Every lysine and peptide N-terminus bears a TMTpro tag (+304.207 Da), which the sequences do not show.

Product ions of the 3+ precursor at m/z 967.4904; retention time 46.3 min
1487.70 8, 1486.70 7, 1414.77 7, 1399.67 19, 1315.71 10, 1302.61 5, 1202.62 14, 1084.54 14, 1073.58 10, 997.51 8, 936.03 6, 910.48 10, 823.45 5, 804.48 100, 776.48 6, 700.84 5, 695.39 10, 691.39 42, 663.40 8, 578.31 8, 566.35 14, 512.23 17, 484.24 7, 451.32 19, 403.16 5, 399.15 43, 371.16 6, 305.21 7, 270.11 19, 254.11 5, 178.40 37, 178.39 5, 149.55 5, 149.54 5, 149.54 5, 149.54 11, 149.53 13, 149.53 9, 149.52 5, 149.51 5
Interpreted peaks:
* 451.32 = y1
* 566.35 = y2
* 695.39 = y3
* 823.45 = y4
* 910.48 = y5
* 997.51 = y6
* 1084.54 = y7
* 1302.61 = y9
* 1399.67 = y10
* 1486.70 = y11
* 578.31 = b3
* 691.39 = b4
* 804.48 = b5
* 1073.58 = b8
* 1202.62 = b9
* 1315.71 = b10
* 1414.77 = b11
* 663.40 = a4
* 776.48 = a5
* 270.11 = internal PGD
* 399.15 = internal PGDE
* 403.16 = internal SPSM
* 512.23 = internal PGDEL
* 305.21 = cleaved tag
* 1487.70 = y11 isotope
Peptide: SEGLLPGDELVSPSMSSSQEDK
Probability: 99%
PTMs: only the fixed ones
Elemental formula: C110[13C]14H204N26[15N]4O46S
Calculated monoisotopic mass: 2899.4618 Da
Precursor error: -4.3 ppm
Source protein: Serine/threonine-protein phosphatase 4 regulatory subunit 2 (PSY4, P38193)
Position in protein: 398-419
Neutral mass: 2899.449 Da

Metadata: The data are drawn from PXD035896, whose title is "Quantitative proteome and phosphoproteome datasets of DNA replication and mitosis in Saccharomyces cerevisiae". Organism of origin: Saccharomyces cerevisiae. Recorded for this sample: strain: W303; material: cells; genotype: wild type; medium: YEPD (yeast extract, peptone, glucose); method: TMT isobaric labelling. Protein digestion was performed with trypsin. Which fragmentation method? HCD.